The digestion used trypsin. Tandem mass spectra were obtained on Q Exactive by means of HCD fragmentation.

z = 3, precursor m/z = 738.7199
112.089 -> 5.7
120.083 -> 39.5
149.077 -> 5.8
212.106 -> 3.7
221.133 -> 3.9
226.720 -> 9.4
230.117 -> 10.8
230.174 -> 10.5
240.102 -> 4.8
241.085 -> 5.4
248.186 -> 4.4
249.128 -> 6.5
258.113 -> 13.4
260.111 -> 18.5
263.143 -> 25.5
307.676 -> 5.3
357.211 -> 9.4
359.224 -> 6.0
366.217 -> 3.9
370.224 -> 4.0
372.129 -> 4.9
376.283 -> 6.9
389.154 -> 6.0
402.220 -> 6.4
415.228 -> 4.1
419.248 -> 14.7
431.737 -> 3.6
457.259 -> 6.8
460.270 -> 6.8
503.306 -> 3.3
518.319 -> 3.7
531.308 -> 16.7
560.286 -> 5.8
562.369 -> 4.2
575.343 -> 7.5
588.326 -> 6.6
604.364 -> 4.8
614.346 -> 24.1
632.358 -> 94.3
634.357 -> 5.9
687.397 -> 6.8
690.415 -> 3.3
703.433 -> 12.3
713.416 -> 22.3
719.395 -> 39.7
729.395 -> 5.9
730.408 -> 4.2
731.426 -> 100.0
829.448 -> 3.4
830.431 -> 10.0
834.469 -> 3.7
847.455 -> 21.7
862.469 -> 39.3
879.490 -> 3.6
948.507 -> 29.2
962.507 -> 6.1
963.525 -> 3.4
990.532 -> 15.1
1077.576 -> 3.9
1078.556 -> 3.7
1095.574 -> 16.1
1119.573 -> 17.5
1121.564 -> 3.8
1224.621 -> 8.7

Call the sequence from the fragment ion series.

The precursor's neutral mass is 2213.138 Da, given m/z 738.7199 and charge 3+.

The y ions, taken from the C-terminus, build up from water plus a proton (19.018):
y2 263.143: +244.125 = a gap that fits F + P, or L/I + M (order open)
y3 419.248: +156.105 = R
y4 518.319: +99.071 = V
y5 575.343: +57.024 = G
y7 719.395: +144.052 = a gap that fits G + S (order open)
y8 847.455: +128.060 = Q
y9 948.507: +101.052 = T
y10 1095.574: +147.067 = F
y11 1224.621: +129.047 = E
Interval from the last y ion to the full peptide (MH+): 989.52 = residues not identified by this step

b series read N-terminus first; origin at a proton (1.007):
b1 359.224: +358.217 = E with the terminal +229.16
b2 460.270: +101.046 = T
b3 531.308: +71.038 = A
b4 632.358: +101.050 = T
b5 731.426: +99.068 = V
b6 862.469: +131.043 = M
b7 990.532: +128.063 = Q
b8 1119.573: +129.041 = E

From these steps alone: [+229.1629]-ETATVMQEFTQ[gap 144.052]GVR[gap 244.125].

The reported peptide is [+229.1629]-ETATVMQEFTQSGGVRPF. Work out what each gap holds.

The gap of 144.052 is SG, calculated 144.053.
The gap of 244.125 is PF, calculated 244.121.
Whole peptide: calculated 2213.099 Da, measured 2213.138.

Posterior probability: 98%
What each peak is:
y2	263.143
y3	419.248
y4	518.319
y5	575.343
y7	719.395
y8	847.455
y9	948.507
y10	1095.574
y11	1224.621
b1	359.224
b2	460.270
b3	531.308
b4	632.358
b5	731.426
b6	862.469
b7	990.532
b8	1119.573
y3-NH3	402.220
y8-H2O	829.448
y8-NH3	830.431
y8-H2O^2	415.228
y10-H2O	1077.576
y10-NH3	1078.556
b4-H2O	614.346
b5-H2O	713.416
a3	503.306
a4	604.364
a5	703.433
a6	834.469
int. TQ-H2O	212.106
int. FT-CO	221.133
int. TQ	230.117
int. QE-H2O	240.102
int. FT	249.128
int. QE	258.113
int. MQ	260.111
int. GGVR	370.224
int. MQE	389.154
imm. R-NH3	112.089
imm. F	120.083
tag ion	230.174